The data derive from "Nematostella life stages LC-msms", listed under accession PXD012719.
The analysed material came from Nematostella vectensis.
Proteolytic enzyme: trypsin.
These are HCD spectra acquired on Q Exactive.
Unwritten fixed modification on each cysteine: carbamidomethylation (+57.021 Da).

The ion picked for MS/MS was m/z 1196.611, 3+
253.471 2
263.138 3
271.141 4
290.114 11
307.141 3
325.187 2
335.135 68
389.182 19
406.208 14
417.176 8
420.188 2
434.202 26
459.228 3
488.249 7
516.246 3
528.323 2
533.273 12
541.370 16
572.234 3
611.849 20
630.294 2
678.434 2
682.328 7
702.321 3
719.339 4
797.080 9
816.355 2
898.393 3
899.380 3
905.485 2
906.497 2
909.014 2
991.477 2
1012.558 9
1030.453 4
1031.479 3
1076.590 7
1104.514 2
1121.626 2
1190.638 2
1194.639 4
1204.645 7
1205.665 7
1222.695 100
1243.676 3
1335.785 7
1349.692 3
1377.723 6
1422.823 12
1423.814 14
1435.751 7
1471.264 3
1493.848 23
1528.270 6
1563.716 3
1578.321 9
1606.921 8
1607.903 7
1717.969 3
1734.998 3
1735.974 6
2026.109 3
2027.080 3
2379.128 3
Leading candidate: GNYVVDADGNVMLDVYQQIASIPLGYNHPALLK [0.99]
Molecular formula: C162H251N41O49S
Calculated monoisotopic mass: 3586.8130 Da
Intensity explained: 74%
Bond coverage: 16 of 32
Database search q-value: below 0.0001
Organism: Nematostella vectensis
Order taken from the database: G1-Y3, D6-A7, G9-V11, M12-V15, Y16-Q17, P23-L24, G25-N27, P29-K33
Labelled peaks: 541.370 [y5], 678.434 [y6], 1012.558 [y9], 1222.695 [y11], 611.849 [y11^2], 1335.785 [y12], 1422.823 [y13], 1493.848 [y14], 1606.921 [y15], 1734.998 [y16], 2026.109 [y18], 1377.723 [y25^2], 1528.270 [y28^2], 335.135 [b3], 434.202 [b4], 533.273 [b5], 719.339 [b7], 1104.514 [b11], 1205.665 [y11-17], 1717.969 [y16-17], 417.176 [b4-17], 516.246 [b5-17], 630.294 [b6-18], 702.321 [b7-17], 816.355 [b8-18], 307.141 [a3], 406.208 [a4], 263.138 [int(YV)], 271.141 [int(GNV)], 420.188 [int(YQQ)], 459.228 [int(VMLD)], 682.328 [int(PLGYNH)], 1423.814 [y13+i]